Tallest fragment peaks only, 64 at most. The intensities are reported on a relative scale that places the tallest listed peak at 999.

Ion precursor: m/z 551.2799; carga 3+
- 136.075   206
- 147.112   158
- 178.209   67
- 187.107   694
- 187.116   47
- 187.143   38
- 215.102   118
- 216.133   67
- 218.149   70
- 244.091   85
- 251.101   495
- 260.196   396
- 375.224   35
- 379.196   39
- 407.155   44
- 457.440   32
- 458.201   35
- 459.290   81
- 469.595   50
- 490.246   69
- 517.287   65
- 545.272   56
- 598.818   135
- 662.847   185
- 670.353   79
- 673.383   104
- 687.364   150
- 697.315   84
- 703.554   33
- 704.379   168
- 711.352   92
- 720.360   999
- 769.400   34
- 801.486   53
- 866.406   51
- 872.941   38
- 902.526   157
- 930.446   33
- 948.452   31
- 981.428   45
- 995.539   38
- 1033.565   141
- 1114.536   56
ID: DYSKYYKTIDDLK
Estimated confidence: very high
Modified residues: none | Mass error: +2.3 ppm | Intensity explained: 33% | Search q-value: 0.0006 | From protein: Keratin, type I cytoskeletal 10 (KRT10, P13645) | Position in protein: 195-207
Fragment assignments: 251.101 a(2), 260.196 y(2), 136.075 Imm-Y, 704.379 y(6), 147.112 y(1), 687.364 y(11) 2+, 490.246 y(4), 545.272 parent-H2O 3+, 379.196 int(YSK), 995.539 y(8), 375.224 y(3), 930.446 b(7)-H2O, 948.452 b(7)
Probably mixed in: DVDGAYMTKVDLQAK (3+, m/z 551.94): 215.102 b(2), 218.149 y(2), 459.290 y(4), 673.383 y(6), 902.526 y(8), 981.428 b(9), 1033.565 y(9)

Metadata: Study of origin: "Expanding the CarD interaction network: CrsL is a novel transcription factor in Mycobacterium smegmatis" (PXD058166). The specimen is from Mycolicibacterium smegmatis. The digestion used trypsin. The measurements used Orbitrap Fusion Lumos as the mass spectrometer and HCD for fragmentation.